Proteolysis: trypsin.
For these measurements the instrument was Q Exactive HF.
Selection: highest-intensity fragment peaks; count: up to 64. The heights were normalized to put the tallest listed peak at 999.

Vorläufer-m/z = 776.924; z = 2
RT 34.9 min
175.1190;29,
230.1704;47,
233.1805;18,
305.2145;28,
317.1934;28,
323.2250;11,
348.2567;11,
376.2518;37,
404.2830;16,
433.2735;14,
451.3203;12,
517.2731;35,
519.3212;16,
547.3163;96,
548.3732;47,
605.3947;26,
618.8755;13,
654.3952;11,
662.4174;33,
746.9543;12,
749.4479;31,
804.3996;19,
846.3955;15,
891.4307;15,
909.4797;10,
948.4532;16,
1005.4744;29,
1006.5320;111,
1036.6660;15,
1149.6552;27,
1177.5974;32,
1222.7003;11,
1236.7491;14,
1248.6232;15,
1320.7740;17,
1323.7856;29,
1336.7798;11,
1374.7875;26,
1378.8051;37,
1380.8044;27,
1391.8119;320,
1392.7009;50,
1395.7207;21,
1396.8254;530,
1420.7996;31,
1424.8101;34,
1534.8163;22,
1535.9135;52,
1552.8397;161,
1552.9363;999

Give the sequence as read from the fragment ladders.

The precursor m/z of 776.924 at charge 2+ translates to a neutral mass of 1551.833 Da.

y fragments, read from the C-terminus, starting with one water and one proton (19.018):
y1 451.3203: +432.3025 = K(+304.21)
y2 548.3732: +97.0529 = P
y3 605.3947: +57.0215 = G
y4 662.4174: +57.0227 = G
y5 749.4479: +87.0305 = S
y6 909.4797: +160.0318 = C(+57.02)
y7 1006.5320: +97.0523 = P
y9 1177.5974: +171.0654 = tentatively G + N, order unknown
Step from the last y ion to MH+: 375.24 = A with the terminal +304.21

b ladder, read from the N-terminal end, beginning with a proton (1.007):
b1 376.2518: +375.2445 = A with the terminal +304.21
b2 433.2735: +57.0217 = G
b3 547.3163: +114.0428 = N
b5 804.3996: +257.0833 = tentatively C(+57.02) + P, or E + Q, order unknown
b6 891.4307: +87.0311 = S
b7 948.4532: +57.0225 = G
b8 1005.4744: +57.0212 = G
From the last b ion up to MH+ less water: 529.36 = tentatively K(+304.21) + P, order unknown

Record: peptide [TMTpro]-AGNPC[Carbamidomethyl]SGGPK[TMTpro], matched; mass 1551.832 Da, calculated.

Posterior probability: 99%
Labelled peaks:
* 451.3203 = y1
* 548.3732 = y2
* 605.3947 = y3
* 662.4174 = y4
* 749.4479 = y5
* 909.4797 = y6
* 1006.5320 = y7
* 1177.5974 = y9
* 376.2518 = b1
* 433.2735 = b2
* 547.3163 = b3
* 804.3996 = b5
* 891.4307 = b6
* 948.4532 = b7
* 1005.4744 = b8
* 348.2567 = a1
* 519.3212 = a3
* 1552.8397 = precursor
* 305.2145 = intact tag